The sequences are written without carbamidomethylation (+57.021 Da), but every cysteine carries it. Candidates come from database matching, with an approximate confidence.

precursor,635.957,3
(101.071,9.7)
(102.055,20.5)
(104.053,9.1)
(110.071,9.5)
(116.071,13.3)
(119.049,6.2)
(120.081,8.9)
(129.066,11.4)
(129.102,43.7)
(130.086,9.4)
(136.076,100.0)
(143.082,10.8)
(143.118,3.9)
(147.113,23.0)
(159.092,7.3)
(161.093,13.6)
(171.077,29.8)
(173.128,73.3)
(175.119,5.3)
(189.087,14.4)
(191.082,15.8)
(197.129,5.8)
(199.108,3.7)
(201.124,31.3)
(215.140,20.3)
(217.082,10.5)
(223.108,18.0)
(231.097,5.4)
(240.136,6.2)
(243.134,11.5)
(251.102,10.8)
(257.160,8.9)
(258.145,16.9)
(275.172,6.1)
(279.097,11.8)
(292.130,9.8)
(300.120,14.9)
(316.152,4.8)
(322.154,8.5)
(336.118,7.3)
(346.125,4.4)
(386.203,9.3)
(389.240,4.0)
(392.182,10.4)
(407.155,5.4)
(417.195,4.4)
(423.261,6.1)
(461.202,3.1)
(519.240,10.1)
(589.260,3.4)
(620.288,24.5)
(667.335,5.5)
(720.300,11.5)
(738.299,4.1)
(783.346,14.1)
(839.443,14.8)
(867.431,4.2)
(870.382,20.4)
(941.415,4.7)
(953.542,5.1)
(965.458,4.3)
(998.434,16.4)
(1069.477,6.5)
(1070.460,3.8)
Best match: TVMDYGAVAGASYTDEQK
Est. probability: 99%
Modified residues: none
Molecular formula: C81H124N20O31S
Theoretical neutral mass: 1904.8462 Da
Backbone bonds with an ion: 11 of 17
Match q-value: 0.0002
From protein: Flagellar filament outer layer protein (flaA, S6A3W7)
Protein positions: 50-67
Neutral mass: 1904.849 Da
Ions assigned: 147.11 y1, 275.17 y2, 519.24 y4, 620.29 y5, 783.35 y6, 392.18 y6²⁺, 870.38 y7, 941.42 y8, 998.43 y9, 1069.48 y10, 201.12 b2, 738.30 b7, 965.46 b10, 129.10 y1-H2O, 130.09 y1-NH3, 257.16 y2-H2O, 258.15 y2-NH3, 386.20 y3-H2O, 720.30 b7-H2O, 173.13 a2, 129.07 int(GA), 189.09 int(TD-CO), 217.08 int(TD), 223.11 int(SY-CO), 251.10 int(SY), 279.10 int(DY), 292.13 int(YGA), 336.12 int(DYG), 346.13 int(TDE), 407.16 int(DYGA), 101.07 immonium Q, 102.06 immonium E, 104.05 immonium M, 136.08 immonium Y

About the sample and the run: Recorded for this sample: organism: Treponema pedis; material: cell pellet. Digestion of the proteins employed trypsin. Instrument: Q Exactive.